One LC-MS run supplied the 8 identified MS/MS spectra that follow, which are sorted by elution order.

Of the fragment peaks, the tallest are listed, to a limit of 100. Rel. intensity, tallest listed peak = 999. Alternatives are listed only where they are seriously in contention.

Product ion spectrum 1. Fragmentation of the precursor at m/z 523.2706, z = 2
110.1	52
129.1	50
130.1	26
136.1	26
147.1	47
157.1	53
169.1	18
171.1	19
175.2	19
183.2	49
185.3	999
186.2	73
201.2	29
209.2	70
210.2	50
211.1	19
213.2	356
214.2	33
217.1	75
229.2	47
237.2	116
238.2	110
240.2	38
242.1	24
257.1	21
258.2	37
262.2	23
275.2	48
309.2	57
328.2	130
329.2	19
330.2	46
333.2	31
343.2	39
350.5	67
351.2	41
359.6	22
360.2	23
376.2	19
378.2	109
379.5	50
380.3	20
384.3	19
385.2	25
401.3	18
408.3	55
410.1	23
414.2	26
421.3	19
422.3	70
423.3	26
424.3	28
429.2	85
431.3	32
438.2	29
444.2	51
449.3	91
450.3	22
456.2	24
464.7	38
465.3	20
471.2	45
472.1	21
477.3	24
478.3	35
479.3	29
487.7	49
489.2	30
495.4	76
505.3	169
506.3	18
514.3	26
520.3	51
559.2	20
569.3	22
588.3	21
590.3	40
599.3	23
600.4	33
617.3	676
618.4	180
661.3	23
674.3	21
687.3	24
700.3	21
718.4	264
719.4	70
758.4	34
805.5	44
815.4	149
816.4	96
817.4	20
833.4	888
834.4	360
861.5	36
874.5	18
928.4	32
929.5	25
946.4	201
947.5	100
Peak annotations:
* 147.1 = y1 +K
* 275.2 = y2 +Q
* 378.2 = y3 +C
* 449.3 = y4 +A
* 520.3 = y5 +A
* 617.3 = y6 +P
* 718.4 = y7 +T
* 833.4 = y8 +D
* 946.4 = y9 +L
* 213.2 = b2 +VL
* 328.2 = b3 +D
* 429.2 = b4 +T
* 129.1 = y1-H2O
* 258.2 = y2-NH3
* 700.3 = y7-H2O
* 815.4 = y8-H2O
* 928.4 = y9-H2O
* 185.3 = a2
* 450.3 = y4 M+1
* 618.4 = y6 M+1
* 719.4 = y7 M+1
* 834.4 = y8 M+1
* 947.5 = y9 M+1
Potential peptides:
#1 VLDTPAACQK, 90%

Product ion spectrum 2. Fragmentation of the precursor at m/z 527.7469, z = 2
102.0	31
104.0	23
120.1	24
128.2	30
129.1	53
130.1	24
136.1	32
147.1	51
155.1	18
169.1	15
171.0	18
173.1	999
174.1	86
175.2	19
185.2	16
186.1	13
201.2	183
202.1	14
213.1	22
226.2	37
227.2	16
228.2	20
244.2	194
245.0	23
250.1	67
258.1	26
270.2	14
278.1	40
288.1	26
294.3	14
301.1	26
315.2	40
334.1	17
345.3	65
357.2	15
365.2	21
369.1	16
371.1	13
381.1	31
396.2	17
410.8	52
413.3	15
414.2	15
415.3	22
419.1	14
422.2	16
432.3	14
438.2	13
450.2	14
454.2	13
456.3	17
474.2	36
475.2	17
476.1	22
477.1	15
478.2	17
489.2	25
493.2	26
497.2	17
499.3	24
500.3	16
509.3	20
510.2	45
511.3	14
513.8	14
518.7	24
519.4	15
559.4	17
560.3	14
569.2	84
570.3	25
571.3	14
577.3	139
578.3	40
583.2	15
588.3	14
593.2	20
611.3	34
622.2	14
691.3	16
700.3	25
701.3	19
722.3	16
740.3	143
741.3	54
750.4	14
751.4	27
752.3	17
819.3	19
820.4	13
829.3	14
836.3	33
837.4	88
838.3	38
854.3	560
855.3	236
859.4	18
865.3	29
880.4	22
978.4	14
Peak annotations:
* 147.1 = y1 +K
* 244.2 = y2 +P
* 345.3 = y3 +T
* 474.2 = y4 +E
* 577.3 = y5 +C
* 740.3 = y6 +Y
* 854.3 = y7 +N
* 201.2 = b2 +SI
* 315.2 = b3 +N
* 129.1 = y1-H2O
* 226.2 = y2-H2O
* 836.3 = y7-H2O
* 837.4 = y7-NH3
* 173.1 = a2
* 880.4 = a8
* 136.1 = imm Y
* 578.3 = y5 M+1
* 741.3 = y6 M+1
* 838.3 = y7-NH3 M+1
* 855.3 = y7 M+1
Potential peptides:
#1 SINYCETPK, 90%

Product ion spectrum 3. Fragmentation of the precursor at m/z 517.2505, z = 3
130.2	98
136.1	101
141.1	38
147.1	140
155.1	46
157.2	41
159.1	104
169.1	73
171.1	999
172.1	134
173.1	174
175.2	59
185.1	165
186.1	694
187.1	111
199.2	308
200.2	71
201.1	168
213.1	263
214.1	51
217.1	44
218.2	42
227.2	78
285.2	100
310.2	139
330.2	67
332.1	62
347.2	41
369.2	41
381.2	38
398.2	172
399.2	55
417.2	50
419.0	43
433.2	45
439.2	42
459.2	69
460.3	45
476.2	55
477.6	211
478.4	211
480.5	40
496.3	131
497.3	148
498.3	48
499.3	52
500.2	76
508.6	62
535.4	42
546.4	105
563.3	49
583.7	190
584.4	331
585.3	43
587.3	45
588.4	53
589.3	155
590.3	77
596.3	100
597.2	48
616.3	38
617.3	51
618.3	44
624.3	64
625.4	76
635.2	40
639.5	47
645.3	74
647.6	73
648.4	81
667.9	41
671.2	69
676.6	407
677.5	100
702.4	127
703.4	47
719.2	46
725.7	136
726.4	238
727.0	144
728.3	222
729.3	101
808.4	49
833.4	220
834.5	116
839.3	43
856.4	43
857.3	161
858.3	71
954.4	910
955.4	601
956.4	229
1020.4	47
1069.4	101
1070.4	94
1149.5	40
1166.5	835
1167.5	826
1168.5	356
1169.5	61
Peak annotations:
* 147.1 = y1 +K
* 310.2 = y2 +Y
* 496.3 = y3 +W
* 625.4 = y4 +E
* 728.3 = y5 +C
* 857.3 = y6 +E
* 954.4 = y7 +P
* 477.6 = y7++
* 1069.4 = y8 +D
* 535.4 = y8++
* 1166.5 = y9 +P
* 583.7 = y9++
* 676.6 = y11++ +GK
* 725.7 = y12++ +V
* 199.2 = b2 +VV
* 596.3 = b6
* 347.2 = b7++ +P
* 702.4 = b12++
* 839.3 = y6-H2O
* 171.1 = a2
* 136.1 = imm Y
* 159.1 = imm W
* 597.2 = b6 M+1
* 729.3 = y5 M+1
* 858.3 = y6 M+1
* 955.4 = y7 M+1
Potential peptides:
#1 VVGKPDPECEWYK, 90%

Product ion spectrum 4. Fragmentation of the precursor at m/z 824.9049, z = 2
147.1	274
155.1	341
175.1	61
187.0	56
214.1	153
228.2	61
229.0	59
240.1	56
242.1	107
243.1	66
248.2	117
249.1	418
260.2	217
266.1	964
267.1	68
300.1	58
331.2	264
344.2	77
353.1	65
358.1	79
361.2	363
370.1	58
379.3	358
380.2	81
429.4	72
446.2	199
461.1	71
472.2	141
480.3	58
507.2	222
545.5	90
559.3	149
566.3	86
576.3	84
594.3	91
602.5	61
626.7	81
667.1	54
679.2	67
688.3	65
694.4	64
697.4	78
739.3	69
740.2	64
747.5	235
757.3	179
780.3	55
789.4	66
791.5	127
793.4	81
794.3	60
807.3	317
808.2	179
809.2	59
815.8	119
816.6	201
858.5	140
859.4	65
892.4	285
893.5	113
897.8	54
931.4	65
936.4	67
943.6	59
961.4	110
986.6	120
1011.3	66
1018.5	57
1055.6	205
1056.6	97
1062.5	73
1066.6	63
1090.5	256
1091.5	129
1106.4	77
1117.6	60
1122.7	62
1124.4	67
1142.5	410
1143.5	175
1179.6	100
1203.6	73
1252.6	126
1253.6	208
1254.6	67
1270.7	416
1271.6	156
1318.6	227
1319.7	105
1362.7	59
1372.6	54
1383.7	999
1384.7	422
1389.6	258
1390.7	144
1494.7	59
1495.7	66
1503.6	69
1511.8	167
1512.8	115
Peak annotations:
* 147.1 = y1 +K
* 260.2 = y2 +L
* 331.2 = y3 +A
* 446.2 = y4 +D
* 559.3 = y5 +I
* 688.3 = y6 +E
* 791.5 = y7 +C
* 892.4 = y8 +T
* 1055.6 = y9 +Y
* 1142.5 = y10 +S
* 1270.7 = y11 +Q
* 1383.7 = y12 +I
* 1511.8 = y13 +Q
* 266.1 = b2 +HQ
* 379.3 = b3 +I
* 507.2 = b4 +Q
* 594.3 = b5 +S
* 757.3 = b6 +Y
* 858.5 = b7 +T
* 961.4 = b8 +C
* 1090.5 = b9 +E
* 1203.6 = b10 +I
* 1318.6 = b11 +D
* 1389.6 = b12 +A
* 242.1 = y2-H2O
* 1252.6 = y11-H2O
* 1253.6 = y11-NH3
* 1494.7 = y13-NH3
* 747.5 = y13-H2O++
* 248.2 = b2-H2O
* 249.1 = b2-NH3
* 361.2 = b3-H2O
* 576.3 = b5-H2O
* 739.3 = b6-H2O
* 1372.6 = b12-NH3
* 566.3 = a5
* 1062.5 = a9
* 815.8 = p-H2O++
* 380.2 = b3 M+1
* 859.4 = b7 M+1
* 893.5 = y8 M+1
* 1056.6 = y9 M+1
* 1091.5 = b9 M+1
* 1143.5 = y10 M+1
* 1254.6 = y11-NH3 M+1
* 1271.6 = y11 M+1
* 1319.7 = b11 M+1
* 1384.7 = y12 M+1
* 1390.7 = b12 M+1
* 1495.7 = y13-NH3 M+1
* 1512.8 = y13 M+1
Potential peptides:
#1 HQIQSYTCEIDALK, 90%

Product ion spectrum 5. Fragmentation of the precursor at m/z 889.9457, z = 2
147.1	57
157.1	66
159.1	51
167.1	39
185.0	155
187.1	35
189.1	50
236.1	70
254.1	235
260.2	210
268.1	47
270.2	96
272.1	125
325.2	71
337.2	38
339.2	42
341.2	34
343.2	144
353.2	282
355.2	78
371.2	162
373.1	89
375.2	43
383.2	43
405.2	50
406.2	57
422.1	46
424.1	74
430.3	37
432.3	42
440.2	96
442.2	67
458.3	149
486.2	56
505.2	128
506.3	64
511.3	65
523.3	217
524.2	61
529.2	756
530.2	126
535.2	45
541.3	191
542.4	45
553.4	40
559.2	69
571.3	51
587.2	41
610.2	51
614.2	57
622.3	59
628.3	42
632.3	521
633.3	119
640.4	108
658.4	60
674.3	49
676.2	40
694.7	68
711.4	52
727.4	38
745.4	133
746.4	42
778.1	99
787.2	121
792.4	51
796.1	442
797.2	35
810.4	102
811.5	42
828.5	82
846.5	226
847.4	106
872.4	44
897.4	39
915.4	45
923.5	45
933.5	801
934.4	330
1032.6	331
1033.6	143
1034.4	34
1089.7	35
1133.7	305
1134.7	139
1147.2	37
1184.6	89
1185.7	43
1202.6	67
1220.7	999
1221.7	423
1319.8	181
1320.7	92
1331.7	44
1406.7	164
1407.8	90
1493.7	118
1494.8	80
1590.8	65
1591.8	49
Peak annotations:
* 147.1 = y1 +K
* 260.2 = y2 +L
* 375.2 = y3 +D
* 529.2 = y5 +PG
* 632.3 = y6 +C
* 745.4 = y7 +I
* 933.5 = y9 +ST
* 1032.6 = y10 +V
* 1133.7 = y11 +T
* 1220.7 = y12 +S
* 1319.8 = y13 +V
* 1406.7 = y14 +S
* 1493.7 = y15 +S
* 1590.8 = y16 +P
* 796.1 = y16++
* 189.1 = b2 +ST
* 373.1 = b4 +PS
* 559.2 = b6 +SV
* 511.3 = y5-H2O
* 614.2 = y6-H2O
* 727.4 = y7-H2O
* 458.3 = y9-H2O++
* 1202.6 = y12-H2O
* 787.2 = y16-H2O++
* 268.1 = b3-H2O
* 355.2 = b4-H2O
* 442.2 = b5-H2O
* 541.3 = b6-H2O
* 628.3 = b7-H2O
* 828.5 = b9-H2O or y8-H2O
* 846.5 = y8 or b9
* 530.2 = y5 M+1
* 542.4 = b6-H2O M+1
* 633.3 = y6 M+1
* 746.4 = y7 M+1
* 934.4 = y9 M+1
* 1033.6 = y10 M+1
* 1134.7 = y11 M+1
* 1221.7 = y12 M+1
* 1320.7 = y13 M+1
* 1407.8 = y14 M+1
* 1494.8 = y15 M+1
* 1591.8 = y16 M+1
Potential peptides:
#1 STPSSVSTVSTICPGDLK, 90%

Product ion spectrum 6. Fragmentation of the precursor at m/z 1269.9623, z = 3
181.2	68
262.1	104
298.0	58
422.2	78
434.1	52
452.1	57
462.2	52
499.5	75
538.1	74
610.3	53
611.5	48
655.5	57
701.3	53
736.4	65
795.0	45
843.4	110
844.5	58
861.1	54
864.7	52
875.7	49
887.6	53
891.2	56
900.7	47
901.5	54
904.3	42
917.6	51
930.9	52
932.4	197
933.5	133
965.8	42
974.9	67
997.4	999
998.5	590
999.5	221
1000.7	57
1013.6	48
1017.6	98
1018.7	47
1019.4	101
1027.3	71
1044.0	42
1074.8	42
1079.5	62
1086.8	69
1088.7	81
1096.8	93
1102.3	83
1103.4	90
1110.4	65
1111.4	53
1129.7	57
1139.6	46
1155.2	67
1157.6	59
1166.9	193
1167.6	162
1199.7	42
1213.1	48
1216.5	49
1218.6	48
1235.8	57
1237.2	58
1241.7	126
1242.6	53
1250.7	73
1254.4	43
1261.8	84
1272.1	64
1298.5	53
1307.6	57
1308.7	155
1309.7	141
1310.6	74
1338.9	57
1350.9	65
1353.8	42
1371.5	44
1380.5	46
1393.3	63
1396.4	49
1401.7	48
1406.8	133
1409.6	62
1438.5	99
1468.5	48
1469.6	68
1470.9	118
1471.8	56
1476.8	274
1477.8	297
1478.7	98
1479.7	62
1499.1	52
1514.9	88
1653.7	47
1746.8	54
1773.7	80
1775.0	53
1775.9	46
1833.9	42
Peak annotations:
* 262.1 = y2 +SR
* 434.1 = y4 +GD
* 843.4 = y8
* 997.4 = y10 +PG
* 1308.7 = y13 +PTI
* 1476.8 = y15 +PA
* 930.9 = y19++
* 1088.7 = y22++ +LSD
* 1438.5 = y28++
* 610.3 = b6
* 932.4 = b10
* 1469.6 = b15
* 1102.3 = b22++
* 1166.9 = b23++ +E
* 1250.7 = b25++ +PA
* 1241.7 = b25-H2O++ or b13
* 933.5 = b10 M+1
* 998.5 = y10 M+1
* 1309.7 = y13 M+1
* 1477.8 = y15 M+1
Potential peptides:
#1 GPTRPTPPGAPPDEVYLSDSPAEPAPTIPGPPSQGDSR, 90%
Error: +6.9 ppm

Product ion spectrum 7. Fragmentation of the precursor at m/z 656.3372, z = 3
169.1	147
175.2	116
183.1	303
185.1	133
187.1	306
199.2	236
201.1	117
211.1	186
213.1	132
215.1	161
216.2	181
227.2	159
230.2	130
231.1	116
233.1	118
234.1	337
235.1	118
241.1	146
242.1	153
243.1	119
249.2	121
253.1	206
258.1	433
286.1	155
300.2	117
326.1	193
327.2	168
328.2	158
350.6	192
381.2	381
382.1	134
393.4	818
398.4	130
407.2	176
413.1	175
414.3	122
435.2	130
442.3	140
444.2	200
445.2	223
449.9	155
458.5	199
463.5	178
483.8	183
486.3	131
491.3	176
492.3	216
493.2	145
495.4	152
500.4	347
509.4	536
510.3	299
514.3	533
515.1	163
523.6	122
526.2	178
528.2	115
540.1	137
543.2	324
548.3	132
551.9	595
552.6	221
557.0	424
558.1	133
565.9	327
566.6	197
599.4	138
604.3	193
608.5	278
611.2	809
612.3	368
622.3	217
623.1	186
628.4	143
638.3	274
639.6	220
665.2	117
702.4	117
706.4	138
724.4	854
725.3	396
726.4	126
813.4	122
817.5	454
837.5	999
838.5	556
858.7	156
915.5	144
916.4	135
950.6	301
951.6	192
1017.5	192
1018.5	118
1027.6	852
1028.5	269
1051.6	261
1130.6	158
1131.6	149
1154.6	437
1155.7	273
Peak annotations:
* 234.1 = y2 +SK
* 381.2 = y3 +F
* 611.2 = y5 +TE
* 724.4 = y6 +I
* 837.5 = y7 +L
* 950.6 = y8 +L
* 1051.6 = y9 +T
* 1154.6 = y10 +C
* 915.5 = y16++
* 253.1 = b2 +HD
* 528.2 = b4 +FK
* 350.6 = b6++ +DG
* 813.4 = b7 +I
* 407.2 = b7++
* 1017.5 = b9 +CT
* 509.4 = b9++
* 1130.6 = b10 +L
* 565.9 = b10++
* 622.3 = b11++ +L
* 216.2 = y2-H2O
* 706.4 = y6-H2O
* 557.0 = b10-H2O++
* 612.3 = y5 M+1
* 725.3 = y6 M+1
* 838.5 = y7 M+1
* 951.6 = y8 M+1
* 1018.5 = b9 M+1
* 1155.7 = y10 M+1
Potential peptides:
#1 HDFKDGICTLLITEFSK, 90%

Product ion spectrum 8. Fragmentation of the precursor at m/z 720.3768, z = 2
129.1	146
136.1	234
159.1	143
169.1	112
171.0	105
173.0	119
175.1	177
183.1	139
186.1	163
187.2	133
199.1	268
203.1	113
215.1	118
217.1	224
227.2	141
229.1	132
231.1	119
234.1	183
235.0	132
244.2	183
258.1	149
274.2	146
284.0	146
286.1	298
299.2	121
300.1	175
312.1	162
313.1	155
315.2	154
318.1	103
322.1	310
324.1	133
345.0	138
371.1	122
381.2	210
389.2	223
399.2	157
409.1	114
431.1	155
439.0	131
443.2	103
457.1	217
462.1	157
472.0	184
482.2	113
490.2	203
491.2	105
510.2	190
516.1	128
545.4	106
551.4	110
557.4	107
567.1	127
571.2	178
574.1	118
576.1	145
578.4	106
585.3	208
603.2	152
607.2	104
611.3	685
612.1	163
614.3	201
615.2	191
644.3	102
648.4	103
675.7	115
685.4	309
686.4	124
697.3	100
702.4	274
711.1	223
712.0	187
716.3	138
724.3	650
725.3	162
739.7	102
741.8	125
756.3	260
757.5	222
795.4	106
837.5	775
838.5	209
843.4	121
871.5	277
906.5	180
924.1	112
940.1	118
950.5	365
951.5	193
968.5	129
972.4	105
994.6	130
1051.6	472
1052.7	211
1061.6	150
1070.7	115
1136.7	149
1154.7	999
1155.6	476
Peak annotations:
* 234.1 = y2 +SK
* 381.2 = y3 +F
* 510.2 = y4 +E
* 611.3 = y5 +T
* 724.3 = y6 +I
* 837.5 = y7 +L
* 950.5 = y8 +L
* 1051.6 = y9 +T
* 1154.7 = y10 +C
* 173.0 = b2 +DG
* 286.1 = b3 +I
* 389.2 = b4 +C
* 490.2 = b5 +T
* 603.2 = b6 +L
* 129.1 = y1-H2O
* 217.1 = y2-NH3
* 1136.7 = y10-H2O
* 371.1 = b4-H2O
* 585.3 = b6-H2O
* 258.1 = a3
* 612.1 = y5 M+1
* 725.3 = y6 M+1
* 838.5 = y7 M+1
* 951.5 = y8 M+1
* 1052.7 = y9 M+1
* 1155.6 = y10 M+1
Potential peptides:
#1 DGICTLLITEFSK, 90%

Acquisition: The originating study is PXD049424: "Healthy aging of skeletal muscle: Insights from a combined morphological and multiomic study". Biological source: Homo sapiens. Experimental condition: material: skeletal muscle biopsy; clinical group: healthy (no neuromuscular disorder); extract: whole tissue protein lysate, tryptic digest. The peptides result from digestion with trypsin. Recorded with HCD fragmentation (instrument: Orbitrap Fusion Lumos). Expect fragment mass errors of up to 0.5 m/z.